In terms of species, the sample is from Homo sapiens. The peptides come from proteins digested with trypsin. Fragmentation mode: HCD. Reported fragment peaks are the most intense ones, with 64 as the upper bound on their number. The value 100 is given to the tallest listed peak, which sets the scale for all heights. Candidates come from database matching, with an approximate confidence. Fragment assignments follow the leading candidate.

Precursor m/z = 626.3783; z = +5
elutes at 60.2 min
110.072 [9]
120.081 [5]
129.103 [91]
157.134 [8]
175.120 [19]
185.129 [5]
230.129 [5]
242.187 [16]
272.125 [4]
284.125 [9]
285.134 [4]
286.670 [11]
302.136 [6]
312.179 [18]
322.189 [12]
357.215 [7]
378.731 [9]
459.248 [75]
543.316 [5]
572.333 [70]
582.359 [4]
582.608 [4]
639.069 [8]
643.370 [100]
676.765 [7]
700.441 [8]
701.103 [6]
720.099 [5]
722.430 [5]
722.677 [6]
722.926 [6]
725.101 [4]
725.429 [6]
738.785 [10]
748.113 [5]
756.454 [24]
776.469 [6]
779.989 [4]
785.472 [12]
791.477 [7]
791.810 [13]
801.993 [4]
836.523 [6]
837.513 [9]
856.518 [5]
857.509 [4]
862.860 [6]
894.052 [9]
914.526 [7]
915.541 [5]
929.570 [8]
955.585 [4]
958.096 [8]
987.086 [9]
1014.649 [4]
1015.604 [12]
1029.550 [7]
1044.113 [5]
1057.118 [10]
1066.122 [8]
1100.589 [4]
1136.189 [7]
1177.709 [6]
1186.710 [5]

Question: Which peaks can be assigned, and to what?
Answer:
ion	m/z
y1 +R	175.120
y2 +H	312.179
y3 +F	459.248
y3++	230.129
y4 +I	572.333
y4++	286.670
y5 +A	643.370
y5++	322.189
y6 +L	756.454
y6++	378.731
y7 +T	857.509
y8 +G	914.526
y9 +D	1029.550
y10 +A	1100.589
y20+++	725.101
b2 +LK	242.187
b3 +D	357.215
b5 +SV	543.316
b8 +LSL	856.518
b9 +V	955.585
b18++	958.096
b18+++	639.069
b19++ +L	1014.649
b19+++	676.765
b20+++ +A	700.441
b21+++ +D	738.785
b22++ +G	1136.189
b23++ +T	1186.710
b23+++	791.477
b7-H2O	725.429
b23-H2O++	1177.709
AL-CO internal	157.134
AL internal	185.129
DSV-H2O internal	284.125
FH internal	285.134
DSV internal	302.136
H immonium	110.072
F immonium	120.081
b23+++ iso1	791.810

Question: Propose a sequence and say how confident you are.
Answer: LKDSVLSLVHVKGRVLVALADGTLAIFHR - secure

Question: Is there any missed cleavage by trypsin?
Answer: Yes, 3: after K2, K12 and R14.

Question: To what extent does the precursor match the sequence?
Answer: Calculation gives m/z 626.3751, hence an error of +5.0 ppm.